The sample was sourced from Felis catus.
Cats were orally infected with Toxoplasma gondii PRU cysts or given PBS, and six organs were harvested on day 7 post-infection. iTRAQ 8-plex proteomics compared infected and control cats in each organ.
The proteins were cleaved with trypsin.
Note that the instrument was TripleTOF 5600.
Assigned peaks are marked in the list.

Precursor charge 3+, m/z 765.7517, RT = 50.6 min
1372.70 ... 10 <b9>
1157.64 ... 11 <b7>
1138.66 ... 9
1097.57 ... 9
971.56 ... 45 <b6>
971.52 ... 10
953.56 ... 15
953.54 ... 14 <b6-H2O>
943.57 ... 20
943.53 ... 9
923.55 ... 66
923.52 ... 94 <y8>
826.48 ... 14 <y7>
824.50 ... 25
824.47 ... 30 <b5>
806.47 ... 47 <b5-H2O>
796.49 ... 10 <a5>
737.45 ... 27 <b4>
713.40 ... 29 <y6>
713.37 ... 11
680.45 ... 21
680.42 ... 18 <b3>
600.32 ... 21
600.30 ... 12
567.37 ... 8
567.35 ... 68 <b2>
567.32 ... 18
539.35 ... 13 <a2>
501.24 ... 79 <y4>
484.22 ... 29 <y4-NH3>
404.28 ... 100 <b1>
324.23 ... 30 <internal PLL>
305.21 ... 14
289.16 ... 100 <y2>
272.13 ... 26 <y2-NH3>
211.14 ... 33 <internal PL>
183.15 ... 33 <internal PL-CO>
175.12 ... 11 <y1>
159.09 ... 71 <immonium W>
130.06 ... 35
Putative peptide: [iTRAQ8plex]-VYIGSFWSQPLLVPDNR
Estimated probability: 99%
PTMs: an iTRAQ 8-plex tag on the N-terminus
Formula: C101[13C]7H163N26[15N]O28
Intensity explained: 76%
Backbone bonds with an ion: 13 of 16
Observed mass: 2294.233 Da
Order not fixed by the main ion series: S8-Q9, L12-V13, P14-D15